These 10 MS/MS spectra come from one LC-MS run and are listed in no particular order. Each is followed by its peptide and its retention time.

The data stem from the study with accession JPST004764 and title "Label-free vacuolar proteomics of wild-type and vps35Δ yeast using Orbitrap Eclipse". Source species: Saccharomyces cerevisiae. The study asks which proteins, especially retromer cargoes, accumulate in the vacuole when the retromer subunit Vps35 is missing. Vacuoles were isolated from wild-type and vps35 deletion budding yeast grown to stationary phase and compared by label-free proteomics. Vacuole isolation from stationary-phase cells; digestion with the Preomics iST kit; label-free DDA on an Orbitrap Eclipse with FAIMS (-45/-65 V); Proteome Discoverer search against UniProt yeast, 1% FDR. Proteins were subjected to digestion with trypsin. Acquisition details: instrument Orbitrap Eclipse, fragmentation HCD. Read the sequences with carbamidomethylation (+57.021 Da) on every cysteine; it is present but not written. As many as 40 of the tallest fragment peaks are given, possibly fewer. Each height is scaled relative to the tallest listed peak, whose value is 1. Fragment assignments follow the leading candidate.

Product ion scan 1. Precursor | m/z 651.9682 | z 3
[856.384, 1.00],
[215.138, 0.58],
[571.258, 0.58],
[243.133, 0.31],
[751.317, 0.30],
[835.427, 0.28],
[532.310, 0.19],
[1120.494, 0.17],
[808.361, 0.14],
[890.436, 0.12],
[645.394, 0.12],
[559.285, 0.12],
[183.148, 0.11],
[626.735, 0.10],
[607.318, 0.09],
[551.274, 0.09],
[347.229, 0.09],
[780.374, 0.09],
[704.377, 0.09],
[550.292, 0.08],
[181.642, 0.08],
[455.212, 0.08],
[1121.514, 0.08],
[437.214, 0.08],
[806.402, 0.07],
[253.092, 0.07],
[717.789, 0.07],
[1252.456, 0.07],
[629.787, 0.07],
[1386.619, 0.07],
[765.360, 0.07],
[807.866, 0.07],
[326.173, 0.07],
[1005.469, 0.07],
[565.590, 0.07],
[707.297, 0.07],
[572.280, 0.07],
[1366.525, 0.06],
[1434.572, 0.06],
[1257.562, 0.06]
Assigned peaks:
ion	m/z
y3 +SIK	347.229
y6 +DEL	704.377
y8 +GE	890.436
y9 +D	1005.469
y10 +D	1120.494
y11 +H	1257.562
y12 +E	1386.619
y13++ +D	751.317
y14++ +I	807.866
y15++ +P	856.384
y15+++	571.258
b2 +LE	243.133
y8-NH3++	437.214
b5-H2O	550.292
a2	215.138
int HD	253.092
int PID	326.173
int EPID	455.212
int PIDEHD	707.297
Proposed sequence: LEPIDEHDDGEDELSIK (confidence 0.99)
Probable second peptide in the scan: LAHDLGLDPNNM(+15.99)IAQSVK [z=3] - y5 532.310, b6 607.318, y6 645.394, b8 835.427
RT (min): 35.7

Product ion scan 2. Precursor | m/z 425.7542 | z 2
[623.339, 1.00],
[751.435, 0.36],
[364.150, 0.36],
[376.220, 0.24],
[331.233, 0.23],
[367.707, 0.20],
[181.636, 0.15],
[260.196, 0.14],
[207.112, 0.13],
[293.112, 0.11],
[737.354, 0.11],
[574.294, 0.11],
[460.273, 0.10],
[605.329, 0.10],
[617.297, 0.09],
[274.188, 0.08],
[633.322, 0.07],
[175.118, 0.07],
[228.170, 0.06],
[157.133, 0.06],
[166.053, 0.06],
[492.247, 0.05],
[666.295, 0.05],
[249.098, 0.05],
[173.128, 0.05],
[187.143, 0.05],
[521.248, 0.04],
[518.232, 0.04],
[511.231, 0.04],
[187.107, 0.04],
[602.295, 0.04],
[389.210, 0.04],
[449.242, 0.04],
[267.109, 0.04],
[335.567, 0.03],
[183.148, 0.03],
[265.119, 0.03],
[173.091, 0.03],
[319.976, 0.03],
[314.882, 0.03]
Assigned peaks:
ion	m/z
y2 +LK	260.196
y3 +A	331.233
y4 +E	460.273
y5 +Y	623.339
y6 +K	751.435
y6++	376.220
b2 +VK	228.170
y5-H2O	605.329
y6-NH3++	367.707
int YE-CO	265.119
int YE	293.112
int YEA	364.150
int KYEA	492.247
Proposed sequence: VKYEALK (confidence 0.99)
RT (min): 9.6

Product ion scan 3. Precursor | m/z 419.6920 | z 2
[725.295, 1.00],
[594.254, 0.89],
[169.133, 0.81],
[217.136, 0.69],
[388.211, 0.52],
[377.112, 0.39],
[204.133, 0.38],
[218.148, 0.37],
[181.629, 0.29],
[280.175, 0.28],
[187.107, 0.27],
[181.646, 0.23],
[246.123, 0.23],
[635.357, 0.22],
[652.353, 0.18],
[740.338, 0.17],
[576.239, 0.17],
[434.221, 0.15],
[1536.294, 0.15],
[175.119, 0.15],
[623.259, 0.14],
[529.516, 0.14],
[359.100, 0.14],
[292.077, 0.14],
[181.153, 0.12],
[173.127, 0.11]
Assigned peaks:
ion	m/z
y2 +AK	218.148
y4 +TD	434.221
y5 +C	594.254
y6 +M	725.295
y5-H2O	576.239
a2	217.136
int CTD-H2O	359.100
int CTD	377.112
Proposed sequence: IMCTDAK (confidence 0.98)
RT (min): 6.9

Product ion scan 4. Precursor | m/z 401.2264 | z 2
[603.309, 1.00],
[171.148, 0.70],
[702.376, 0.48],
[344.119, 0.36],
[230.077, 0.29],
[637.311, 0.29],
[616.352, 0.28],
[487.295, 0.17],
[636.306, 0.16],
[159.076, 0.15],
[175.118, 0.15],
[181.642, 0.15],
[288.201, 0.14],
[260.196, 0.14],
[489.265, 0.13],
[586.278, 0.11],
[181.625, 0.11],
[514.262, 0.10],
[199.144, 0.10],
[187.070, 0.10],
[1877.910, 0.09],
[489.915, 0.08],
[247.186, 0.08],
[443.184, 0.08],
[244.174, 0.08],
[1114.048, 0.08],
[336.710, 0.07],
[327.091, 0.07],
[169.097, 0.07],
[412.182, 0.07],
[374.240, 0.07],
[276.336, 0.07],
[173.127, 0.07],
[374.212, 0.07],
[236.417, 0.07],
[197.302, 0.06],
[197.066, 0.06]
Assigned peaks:
ion	m/z
y2 +IK	260.196
y3 +N	374.240
y4 +D	489.265
y5 +N	603.309
y6 +V	702.376
b2 +VV	199.144
y5-NH3	586.278
a2	171.148
int ND	230.077
int NDN	344.119
int VNDN	443.184
Proposed sequence: VVNDNIK (confidence 0.99)
RT (min): 7.0

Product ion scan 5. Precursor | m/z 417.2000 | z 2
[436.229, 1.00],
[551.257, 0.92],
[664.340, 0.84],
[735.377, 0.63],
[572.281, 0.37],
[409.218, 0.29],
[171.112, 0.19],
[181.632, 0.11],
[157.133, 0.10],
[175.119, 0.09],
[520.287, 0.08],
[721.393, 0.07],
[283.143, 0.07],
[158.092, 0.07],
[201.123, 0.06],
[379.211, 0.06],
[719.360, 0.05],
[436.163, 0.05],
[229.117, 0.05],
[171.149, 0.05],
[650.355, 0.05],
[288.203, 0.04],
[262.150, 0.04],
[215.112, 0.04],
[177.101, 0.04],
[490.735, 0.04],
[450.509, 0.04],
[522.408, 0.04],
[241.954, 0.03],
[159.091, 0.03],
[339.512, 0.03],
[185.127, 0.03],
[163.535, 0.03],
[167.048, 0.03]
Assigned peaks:
ion	m/z
y1 +R	175.119
y2 +S	262.150
y3 +F	409.218
y4 +Y	572.281
y1-NH3	158.092
Proposed sequence: GGFYFSR (confidence 0.99)
RT (min): 28.2

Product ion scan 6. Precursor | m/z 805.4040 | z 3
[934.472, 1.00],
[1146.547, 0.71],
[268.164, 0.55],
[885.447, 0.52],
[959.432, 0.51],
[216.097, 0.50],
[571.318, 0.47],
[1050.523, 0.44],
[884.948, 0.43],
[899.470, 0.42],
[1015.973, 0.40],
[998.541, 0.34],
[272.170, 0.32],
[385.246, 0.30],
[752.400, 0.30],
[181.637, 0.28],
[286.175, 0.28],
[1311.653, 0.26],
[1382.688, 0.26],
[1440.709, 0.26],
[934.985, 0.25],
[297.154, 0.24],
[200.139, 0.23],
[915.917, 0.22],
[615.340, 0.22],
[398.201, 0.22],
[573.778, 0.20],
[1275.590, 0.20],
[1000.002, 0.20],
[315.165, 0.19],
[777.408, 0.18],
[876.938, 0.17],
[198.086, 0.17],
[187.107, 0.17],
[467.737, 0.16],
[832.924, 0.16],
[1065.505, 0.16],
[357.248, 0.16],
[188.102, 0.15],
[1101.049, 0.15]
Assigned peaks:
ion	m/z
y2 +PR	272.170
y5 +ETI	615.340
y6 +H	752.400
y7 +F	899.470
y8 +V	998.541
y12	1440.709
y13++ +L	777.408
y15++ +SQ	884.948
y17++ +MV	1000.002
y18++ +T	1050.523
b2 +NT	216.097
b3 +V	315.165
y14-NH3++	832.924
b2-H2O	198.086
b3-H2O	297.154
b4-H2O	398.201
a2	188.102
int VS	187.107
y15++ 13C	885.447
Proposed sequence: NTVTMVSQLNNDVVFHETIPR (confidence 0.99)
RT (min): 51.3

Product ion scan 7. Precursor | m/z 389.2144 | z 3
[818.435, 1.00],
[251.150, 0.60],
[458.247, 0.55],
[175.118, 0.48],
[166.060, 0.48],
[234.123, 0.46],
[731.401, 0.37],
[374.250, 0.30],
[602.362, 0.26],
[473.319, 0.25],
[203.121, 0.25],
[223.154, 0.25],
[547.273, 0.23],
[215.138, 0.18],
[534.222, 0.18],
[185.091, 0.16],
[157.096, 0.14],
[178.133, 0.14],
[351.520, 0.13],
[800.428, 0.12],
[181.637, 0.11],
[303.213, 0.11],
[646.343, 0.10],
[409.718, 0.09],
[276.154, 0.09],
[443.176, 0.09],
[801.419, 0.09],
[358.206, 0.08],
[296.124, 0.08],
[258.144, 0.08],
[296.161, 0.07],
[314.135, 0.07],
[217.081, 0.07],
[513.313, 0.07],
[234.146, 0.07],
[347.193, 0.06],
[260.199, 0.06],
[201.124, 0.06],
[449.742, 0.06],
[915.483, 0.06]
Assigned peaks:
ion	m/z
y1 +R	175.118
y2 +K	303.213
y3 +A	374.250
y4 +V	473.319
y5 +E	602.362
y6 +E	731.401
y7 +S	818.435
y7++	409.718
y8 +P	915.483
y8++	458.247
y9+++ +H	351.520
b2 +IH	251.150
y7-H2O	800.428
a2	223.154
int PS-CO	157.096
int PS	185.091
int SE	217.081
int PSE-H2O	296.124
int PSE	314.135
int PSEE	443.176
Proposed sequence: IHPSEEVAKR (confidence 0.99)
RT (min): 7.1

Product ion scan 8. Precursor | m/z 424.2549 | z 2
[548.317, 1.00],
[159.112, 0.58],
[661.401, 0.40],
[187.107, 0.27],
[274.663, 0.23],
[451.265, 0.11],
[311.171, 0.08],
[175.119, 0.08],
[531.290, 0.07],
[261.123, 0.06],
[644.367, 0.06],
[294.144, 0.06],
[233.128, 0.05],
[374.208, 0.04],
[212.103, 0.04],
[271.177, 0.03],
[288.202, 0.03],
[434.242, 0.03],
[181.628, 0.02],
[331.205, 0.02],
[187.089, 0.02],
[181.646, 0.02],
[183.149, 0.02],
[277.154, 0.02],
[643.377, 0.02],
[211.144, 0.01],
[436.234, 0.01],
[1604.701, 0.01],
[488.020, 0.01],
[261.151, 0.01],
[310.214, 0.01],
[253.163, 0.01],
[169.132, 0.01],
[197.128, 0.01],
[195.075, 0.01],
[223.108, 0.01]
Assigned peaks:
ion	m/z
y1 +R	175.119
y2 +L	288.202
y3 +Y	451.265
y4 +P	548.317
y4++	274.663
y5 +L	661.401
y5++	331.205
b2 +SV	187.107
y2-NH3	271.177
y3-NH3	434.242
y4-NH3	531.290
a2	159.112
int LP-CO	183.149
int LP	211.144
int PY-CO	233.128
int PY	261.123
int YL	277.154
int VLP	310.214
int LPY	374.208
Proposed sequence: SVLPYLR (confidence 0.99)
RT (min): 36.1

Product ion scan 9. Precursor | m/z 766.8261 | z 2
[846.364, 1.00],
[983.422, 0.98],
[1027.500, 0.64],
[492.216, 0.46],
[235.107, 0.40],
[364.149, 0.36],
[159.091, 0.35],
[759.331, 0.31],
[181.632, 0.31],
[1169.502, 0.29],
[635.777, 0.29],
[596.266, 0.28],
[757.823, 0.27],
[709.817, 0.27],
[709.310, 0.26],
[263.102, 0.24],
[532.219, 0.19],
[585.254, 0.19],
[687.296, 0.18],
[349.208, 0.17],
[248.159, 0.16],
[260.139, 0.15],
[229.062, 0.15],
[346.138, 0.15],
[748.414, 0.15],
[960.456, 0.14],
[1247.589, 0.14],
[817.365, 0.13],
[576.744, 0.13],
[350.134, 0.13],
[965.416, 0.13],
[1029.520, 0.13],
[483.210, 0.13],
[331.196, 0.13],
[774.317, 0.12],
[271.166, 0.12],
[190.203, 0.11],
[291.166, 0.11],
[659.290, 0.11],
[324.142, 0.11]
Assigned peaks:
ion	m/z
y2 +TK	248.159
y3 +T	349.208
y5 +SC	596.266
y6 +Y	759.331
y7 +S	846.364
y8 +H	983.422
y8++	492.216
y9 +W	1169.502
y9++	585.254
y10++ +T	635.777
y11++ +F	709.310
b2 +DF	263.102
b3 +T	364.149
b6 +WHS	774.317
y3-H2O	331.196
y8-H2O	965.416
y8-H2O++	483.210
y9-NH3++	576.744
b3-H2O	346.138
b4-H2O	532.219
a2	235.107
precursor-H2O++	757.823
int WH	324.142
immonium W	159.091
y11++ 13C	709.817
Proposed sequence: DFTWHSYSCTTK (confidence 0.99)
RT (min): 29.4

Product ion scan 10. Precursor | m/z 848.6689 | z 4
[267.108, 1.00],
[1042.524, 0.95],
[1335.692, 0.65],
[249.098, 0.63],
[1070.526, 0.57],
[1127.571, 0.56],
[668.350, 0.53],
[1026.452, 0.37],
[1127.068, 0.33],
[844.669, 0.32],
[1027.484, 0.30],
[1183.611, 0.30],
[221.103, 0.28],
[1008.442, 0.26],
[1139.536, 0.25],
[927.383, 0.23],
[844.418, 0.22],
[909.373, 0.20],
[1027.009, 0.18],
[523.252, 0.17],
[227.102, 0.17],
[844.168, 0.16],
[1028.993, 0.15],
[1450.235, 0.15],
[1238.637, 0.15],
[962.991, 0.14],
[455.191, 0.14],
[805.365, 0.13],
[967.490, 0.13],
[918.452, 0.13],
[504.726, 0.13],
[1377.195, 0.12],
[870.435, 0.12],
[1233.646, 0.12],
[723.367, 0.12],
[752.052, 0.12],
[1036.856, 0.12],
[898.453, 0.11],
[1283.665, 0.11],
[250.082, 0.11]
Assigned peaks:
ion	m/z
y4	523.252
y6 +SI	723.367
y7 +F	870.435
y9 +TA	1042.524
y11 +PV	1238.637
y12 +P	1335.692
y12++	668.350
y16++	898.453
y18++ +EQ	1027.009
y19++ +S	1070.526
y20++ +L	1127.068
y21++ +L	1183.611
y23++ +TV	1283.665
y26++ +FGE	1450.235
b2 +EH	267.108
b8	927.383
b9 +V	1026.452
b10 +L	1139.536
b18++	1028.993
b2-H2O	249.098
b8-H2O	909.373
b8-H2O++	455.191
b9-H2O	1008.442
b9-H2O++	504.726
precursor-H2O++++	844.168
precursor-NH3++++	844.418
int PE	227.102
precursor-NH3++++ 13C	844.669
y20++ 13C	1127.571
Proposed sequence: EHPEFGETVLLSEQVSHHPPVTAFSIFNDK (confidence 0.99)
RT (min): 58.1